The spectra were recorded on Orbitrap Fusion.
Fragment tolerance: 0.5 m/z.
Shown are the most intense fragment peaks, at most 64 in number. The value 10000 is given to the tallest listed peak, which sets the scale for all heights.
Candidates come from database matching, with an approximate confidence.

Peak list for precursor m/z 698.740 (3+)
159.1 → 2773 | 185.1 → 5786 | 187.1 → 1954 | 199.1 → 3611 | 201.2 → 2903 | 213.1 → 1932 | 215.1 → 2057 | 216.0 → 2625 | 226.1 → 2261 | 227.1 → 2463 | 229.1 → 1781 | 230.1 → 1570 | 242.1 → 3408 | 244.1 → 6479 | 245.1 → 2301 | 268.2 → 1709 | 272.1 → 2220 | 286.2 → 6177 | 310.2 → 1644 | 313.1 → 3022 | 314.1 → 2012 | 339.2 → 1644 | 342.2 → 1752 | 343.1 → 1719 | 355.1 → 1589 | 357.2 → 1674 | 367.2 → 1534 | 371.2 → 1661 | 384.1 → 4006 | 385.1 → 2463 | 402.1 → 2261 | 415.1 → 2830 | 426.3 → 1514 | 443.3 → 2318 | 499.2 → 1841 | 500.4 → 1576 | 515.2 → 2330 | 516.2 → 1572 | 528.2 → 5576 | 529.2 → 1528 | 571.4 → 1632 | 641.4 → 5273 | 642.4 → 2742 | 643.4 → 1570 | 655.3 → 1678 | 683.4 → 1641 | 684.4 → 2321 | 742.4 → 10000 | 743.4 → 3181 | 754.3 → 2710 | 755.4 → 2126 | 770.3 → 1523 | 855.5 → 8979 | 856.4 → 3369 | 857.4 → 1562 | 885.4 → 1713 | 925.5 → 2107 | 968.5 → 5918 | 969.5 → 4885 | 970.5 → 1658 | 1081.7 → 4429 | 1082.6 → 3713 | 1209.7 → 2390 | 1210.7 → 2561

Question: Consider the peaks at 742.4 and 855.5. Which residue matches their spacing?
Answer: The gap is 113.1, which matches leucine or isoleucine (L/I), residue mass 113.1.

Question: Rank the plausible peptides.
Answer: NESAIVSAIQILLTLLETR[Label:13C(6)15N(4)]
How sure: almost certain, 99%

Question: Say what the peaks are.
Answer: 185.1 (y1), 216.0 (a2), 226.1 (b2-18), 227.1 (b2-17), 244.1 (b2), 268.2 (y2-18), 286.2 (y2), 313.1 (b3-18), 384.1 (b4-18), 402.1 (b4), 415.1 (y3), 443.3 (b9^2), 515.2 (b5), 528.2 (y4), 529.2 (y4 iso1), 641.4 (y5), 642.4 (y5 iso1), 683.4 (b7-18), 684.4 (b7-17), 742.4 (y6), 743.4 (y6 iso1), 754.3 (b8-18), 855.5 (y7), 856.4 (y7 iso1), 885.4 (b9), 968.5 (y8), 1081.7 (y9), 1082.6 (y9 iso1), 1209.7 (y10)

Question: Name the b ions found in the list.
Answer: b2, b4, b5 and b9.

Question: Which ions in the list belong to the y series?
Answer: y1, y2, y3, y4, y5, y6, y7, y8, y9 and y10.